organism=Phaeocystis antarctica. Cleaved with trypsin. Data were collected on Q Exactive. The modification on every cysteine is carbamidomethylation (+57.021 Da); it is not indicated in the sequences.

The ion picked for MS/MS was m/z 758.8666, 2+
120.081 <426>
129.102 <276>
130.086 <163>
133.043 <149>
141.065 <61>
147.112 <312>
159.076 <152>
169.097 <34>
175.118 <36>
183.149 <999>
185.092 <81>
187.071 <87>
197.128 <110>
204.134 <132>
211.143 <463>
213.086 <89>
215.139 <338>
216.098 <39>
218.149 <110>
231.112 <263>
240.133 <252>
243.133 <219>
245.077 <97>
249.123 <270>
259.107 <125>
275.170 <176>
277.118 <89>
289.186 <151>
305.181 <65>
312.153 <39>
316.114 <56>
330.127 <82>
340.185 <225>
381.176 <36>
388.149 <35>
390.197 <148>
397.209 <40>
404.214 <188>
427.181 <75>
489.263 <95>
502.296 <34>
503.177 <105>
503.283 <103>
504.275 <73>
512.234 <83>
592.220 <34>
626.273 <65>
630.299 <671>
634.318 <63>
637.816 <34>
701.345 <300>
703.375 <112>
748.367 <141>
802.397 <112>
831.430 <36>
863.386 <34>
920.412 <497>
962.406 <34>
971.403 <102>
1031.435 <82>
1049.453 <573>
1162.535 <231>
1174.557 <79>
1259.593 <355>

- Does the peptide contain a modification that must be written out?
  No, nothing to report.

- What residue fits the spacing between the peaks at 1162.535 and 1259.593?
  The spacing of 97.058 matches proline (P), whose residue mass is 97.053.

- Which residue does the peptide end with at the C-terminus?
  That is lysine (K).

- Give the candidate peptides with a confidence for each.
  ASVPLEGDNMVDAAK (confidence 99%)

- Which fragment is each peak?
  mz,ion
129.102,y_1-H2O
130.086,y_1-NH3
141.065,b_2-H2O
147.112,y_1
159.076,b_2
218.149,y_2
240.133,b_3-H2O
289.186,y_3
340.185,internal-PLE
397.209,internal-PLEG
404.214,y_4
503.283,y_5
512.234,internal-PLEGD
626.273,internal-PLEGDN
630.299,y_12++
634.318,y_6
748.367,y_7
863.386,y_8
920.412,y_9
1031.435,y_10-H2O
1049.453,y_10
1162.535,y_11
1259.593,y_12

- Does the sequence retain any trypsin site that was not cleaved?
  Zero missed sites.